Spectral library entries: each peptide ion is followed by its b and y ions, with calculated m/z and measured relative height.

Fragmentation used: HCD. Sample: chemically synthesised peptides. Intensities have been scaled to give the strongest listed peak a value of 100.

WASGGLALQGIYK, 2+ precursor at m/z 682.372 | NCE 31
147.113, 10 "y1"
258.124, 43 "b2"
310.176, 26 "y2"
345.156, 13 "b3"
402.177, 1 "b4"
423.260, 3 "y3"
453.276, 1 "y8(2+)"
459.199, 3 "b5"
480.282, 30 "y4"
572.283, 4 "b6"
589.332, 1 "y12(2+)"
608.340, 18 "y5"
643.320, 2 "b7"
721.424, 26 "y6"
756.404, 1 "b8"
792.461, 44 "y7"
884.462, 1 "b9"
905.545, 12 "y8"
941.484, 1 "b10"
962.567, 15 "y9"
1019.588, 34 "y10"
1054.568, 1 "b11"
1106.620, 100 "y11"
1177.658, 42 "y12"

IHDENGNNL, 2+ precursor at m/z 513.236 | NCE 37
132.102, 22 "y1"
246.145, 8 "y2"
251.150, 100 "b2"
366.177, 52 "b3"
447.689, 2 "b8(2+)"
495.220, 36 "b4"
609.263, 20 "b5"
666.284, 32 "b6"
780.327, 24 "b7"
894.370, 7 "b8"

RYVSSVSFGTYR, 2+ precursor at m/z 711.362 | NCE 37
175.119, 100 "y1"
320.172, 12 "b2"
338.182, 16 "y2"
390.206, 4 "b7(2+)"
419.240, 7 "b3"
439.230, 4 "y3"
496.251, 11 "y4"
506.272, 7 "b4"
593.304, 20 "b5"
643.320, 14 "y5"
692.373, 29 "b6"
730.352, 32 "y6"
779.405, 42 "b7"
829.420, 18 "y7"
916.452, 24 "y8"
926.473, 19 "b8"
983.495, 34 "b9"
1003.484, 78 "y9"
1084.542, 38 "b10"
1102.553, 64 "y10"
1247.605, 18 "b11"
1265.616, 74 "y11"

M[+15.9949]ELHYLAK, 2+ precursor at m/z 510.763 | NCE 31
147.113, 82 "y1"
218.150, 75 "y2"
277.085, 45 "b2"
316.182, 15 "y5(2+)"
331.234, 51 "y3"
372.724, 14 "y6(2+)"
390.169, 53 "b3"
494.297, 59 "y4"
527.228, 34 "b4"
631.356, 100 "y5"
690.292, 35 "b5"
744.440, 43 "y6"
803.376, 27 "b6"
873.483, 9 "y7"
874.413, 18 "b7"

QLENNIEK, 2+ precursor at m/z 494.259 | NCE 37
147.113, 100 "y1"
242.150, 14 "b2"
276.155, 89 "y2"
389.239, 39 "y3"
430.230, 1 "y7(2+)"
503.282, 30 "y4"
599.278, 3 "b5"
617.325, 47 "y5"
746.368, 52 "y6"
841.405, 2 "b7"
859.452, 9 "y7"